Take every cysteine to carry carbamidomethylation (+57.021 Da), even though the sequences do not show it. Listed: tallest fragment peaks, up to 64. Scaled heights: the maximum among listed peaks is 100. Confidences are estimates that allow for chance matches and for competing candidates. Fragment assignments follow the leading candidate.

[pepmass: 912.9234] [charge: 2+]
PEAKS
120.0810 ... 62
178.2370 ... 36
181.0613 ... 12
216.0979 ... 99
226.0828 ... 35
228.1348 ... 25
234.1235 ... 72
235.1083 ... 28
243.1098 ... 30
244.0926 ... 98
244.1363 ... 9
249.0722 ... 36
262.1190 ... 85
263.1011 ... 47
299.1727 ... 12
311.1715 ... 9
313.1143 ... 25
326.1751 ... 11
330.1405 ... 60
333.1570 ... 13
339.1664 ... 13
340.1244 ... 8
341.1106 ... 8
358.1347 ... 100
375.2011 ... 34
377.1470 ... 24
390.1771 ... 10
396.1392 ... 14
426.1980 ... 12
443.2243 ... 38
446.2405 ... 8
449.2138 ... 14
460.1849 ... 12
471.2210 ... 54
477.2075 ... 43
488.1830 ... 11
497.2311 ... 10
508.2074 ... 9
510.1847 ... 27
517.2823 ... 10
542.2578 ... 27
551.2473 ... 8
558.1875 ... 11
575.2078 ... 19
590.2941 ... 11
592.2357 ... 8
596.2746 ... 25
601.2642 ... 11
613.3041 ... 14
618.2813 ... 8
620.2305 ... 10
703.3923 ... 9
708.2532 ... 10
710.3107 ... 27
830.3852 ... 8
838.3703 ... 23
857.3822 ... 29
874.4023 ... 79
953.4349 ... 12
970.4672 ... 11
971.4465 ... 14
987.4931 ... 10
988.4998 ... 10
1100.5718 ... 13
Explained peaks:
249.0722	y2
396.1392	y3
510.1847	y4
838.3703	y7
244.0926	b2
358.1347	b3
471.2210	b4
542.2578	b5
613.3041	b6
874.4023	b8
987.4931	b9
1100.5718	b10
620.2305	y5-H2O
708.2532	y6-NH3
226.0828	b2-H2O
340.1244	b3-H2O
341.1106	b3-NH3
596.2746	b6-NH3
710.3107	b7-NH3
857.3822	b8-NH3
970.4672	b9-NH3
216.0979	a2
330.1405	a3
443.2243	a4
228.1348	internal NL
234.1235	internal NF-CO
235.1083	internal FD-CO
243.1098	internal QN
262.1190	internal NF
263.1011	internal FD
299.1727	internal NLA
333.1570	internal ANF
375.2011	internal NFL
377.1470	internal NFD
390.1771	internal QNF
446.2405	internal ANFL
477.2075	internal SQNF
120.0810	imm(F)
988.4998	b9 13C
First choice: NENLAANFLLSQNFDD
ID confidence: 0.99
Modified residues: none | Molecular formula: C79H117N21O29 | Theoretical neutral mass: 1823.8326 Da | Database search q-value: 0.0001 | Neutral mass: 1823.832 Da

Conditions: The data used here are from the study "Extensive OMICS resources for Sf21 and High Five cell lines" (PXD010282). Organisms in this study: Spodoptera frugiperda and Trichoplusia ni. Sample conditions: strain: High Five; material: cells; extract: tryptic peptides, high pH reversed-phase prefractionated; method: MaxQuant Andromeda peak list, HCD FTMS. Proteins were cut into peptides with trypsin. Note that fragments of known charge are reported as if singly charged.